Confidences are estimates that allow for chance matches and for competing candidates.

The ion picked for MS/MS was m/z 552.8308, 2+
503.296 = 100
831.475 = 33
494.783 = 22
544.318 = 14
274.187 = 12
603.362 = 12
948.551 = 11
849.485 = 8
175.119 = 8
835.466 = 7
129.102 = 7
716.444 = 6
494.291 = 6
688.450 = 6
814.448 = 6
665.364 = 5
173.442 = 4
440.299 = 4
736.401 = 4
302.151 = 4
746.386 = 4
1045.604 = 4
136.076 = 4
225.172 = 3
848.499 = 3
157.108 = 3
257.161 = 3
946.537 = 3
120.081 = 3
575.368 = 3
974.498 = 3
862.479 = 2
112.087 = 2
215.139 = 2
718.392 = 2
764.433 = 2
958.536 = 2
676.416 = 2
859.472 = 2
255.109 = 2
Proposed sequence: RLAVYIDRV, almost certain, 99%
Modifications: none
Theoretical neutral mass: 1103.6451 Da
Cleavages seen: 8 of 8
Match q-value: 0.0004
Protein: Prelamin-A/C (LMNA, P02545)
Residues: 41-49
Residues whose order the peaks leave open: none
Fragment annotation: 112.087 = immonium R-17; 136.076 = immonium Y; 257.161 = y2-17; 274.187 = y2; 440.299 = b4; 494.291 = b8^2; 544.318 = parent-17^2; 575.368 = a5; 603.362 = b5; 665.364 = y5; 688.450 = a6; 716.444 = b6; 764.433 = y6; 814.448 = b7-17; 831.475 = b7; 835.466 = y7; 948.551 = y8

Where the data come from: Organism of origin: Homo sapiens. Prep note: protease digestion skipped. Which instrument? Orbitrap Fusion.